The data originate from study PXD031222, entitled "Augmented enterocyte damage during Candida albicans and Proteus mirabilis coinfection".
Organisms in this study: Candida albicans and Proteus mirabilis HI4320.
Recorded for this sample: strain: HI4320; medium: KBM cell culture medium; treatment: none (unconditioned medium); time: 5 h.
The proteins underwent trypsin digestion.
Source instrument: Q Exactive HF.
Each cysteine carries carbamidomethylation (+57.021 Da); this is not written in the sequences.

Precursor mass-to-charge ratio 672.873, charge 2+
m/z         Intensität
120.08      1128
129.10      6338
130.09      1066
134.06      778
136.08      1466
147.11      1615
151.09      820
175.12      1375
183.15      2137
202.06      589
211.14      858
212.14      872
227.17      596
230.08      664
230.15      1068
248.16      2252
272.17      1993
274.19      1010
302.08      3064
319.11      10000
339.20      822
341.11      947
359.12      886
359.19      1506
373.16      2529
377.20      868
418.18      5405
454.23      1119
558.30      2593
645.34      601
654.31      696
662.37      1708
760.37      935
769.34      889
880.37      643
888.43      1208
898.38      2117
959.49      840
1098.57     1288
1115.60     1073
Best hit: KTPLQDFSRPR [90%]
PTMs: none
Calculated mass: 1343.7310 Da
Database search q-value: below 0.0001
Protein: DNA gyrase subunit A (gyrA, B4EZ29)
Protein positions: 658-668
Protein's organism: Proteus mirabilis
Measured neutral mass: 1343.731 Da
Fragment assignments: 175.12: y1, 272.17: y2, 662.37: y5, 558.30: y9^2, 230.15: b2, 645.34: y5-NH3, 760.37: y6-NH3, 888.43: y7-NH3, 1098.57: y9-NH3, 212.14: b2-H2O, 339.20: int PLQ, 454.23: int PLQD, 120.08: imm. F